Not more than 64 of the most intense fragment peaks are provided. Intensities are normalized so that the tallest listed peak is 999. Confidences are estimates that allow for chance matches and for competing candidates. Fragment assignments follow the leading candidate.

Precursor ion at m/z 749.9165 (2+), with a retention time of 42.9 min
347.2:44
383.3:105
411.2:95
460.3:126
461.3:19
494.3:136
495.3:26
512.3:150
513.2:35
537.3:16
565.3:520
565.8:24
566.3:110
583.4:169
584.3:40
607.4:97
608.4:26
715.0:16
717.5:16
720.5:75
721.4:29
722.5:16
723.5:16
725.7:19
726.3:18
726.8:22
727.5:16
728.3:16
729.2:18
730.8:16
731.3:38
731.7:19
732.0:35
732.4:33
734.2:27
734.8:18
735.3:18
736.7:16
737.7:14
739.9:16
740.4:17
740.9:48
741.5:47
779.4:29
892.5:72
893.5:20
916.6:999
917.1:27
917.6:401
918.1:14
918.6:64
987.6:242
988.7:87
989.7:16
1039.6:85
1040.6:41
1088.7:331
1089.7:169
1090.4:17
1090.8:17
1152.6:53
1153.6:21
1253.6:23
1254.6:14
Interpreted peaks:
mz,ion
347.2,y3 +TAR
460.3,y4 +L
607.4,y5 +F
720.5,y6 +L
916.6,y8 +PV
987.6,y9 +A
1088.7,y10 +T
411.2,b4
512.3,b5 +T
583.4,b6 +A
779.4,b8 +PV
892.5,b9 +L
1039.6,b10 +F
1152.6,b11 +L
1253.6,b12 +T
494.3,b5-H2O
565.3,b6-H2O
383.3,a4
740.9,p-H2O 2+
461.3,y4 iso1
513.2,b5 iso1
584.3,b6 iso1
608.4,y5 iso1
721.4,y6 iso1
893.5,b9 iso1
988.7,y9 iso1
1040.6,b10 iso1
1089.7,y10 iso1
1153.6,b11 iso1
1254.6,b12 iso1
Proposed peptides:
  [-17.0265]-QEGITAPVLFLTAR: 0.99
Formula: C69H111N17O20
Calculated mass: 1497.8191 Da
Mass error: -0.5 ppm
Cleavages seen: 8 of 13
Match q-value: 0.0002
Source protein: Two component transcriptional regulator, winged helix family (Blon_0697, B7GPS1)
Species: Bifidobacterium longum
Measured neutral mass: 1497.818 Da
Order taken from the database: Q1-I4, P7-V8, A13-R14

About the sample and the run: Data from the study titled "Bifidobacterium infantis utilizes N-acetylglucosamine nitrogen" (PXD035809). The study's record names Bifidobacterium longum subsp. infantis and Bifidobacterium longum subsp. infantis ATCC 15697 = JCM 1222 = DSM 20088. Conditions of this sample: strain: ATCC 15697 (UMA 272); material: cells; medium: modified MRS with L-cysteine 0.03% only; time: mid-exponential phase. The sample was digested using trypsin. Instrument used: Orbitrap Fusion. Fragment m/z values are accurate only to about 0.5.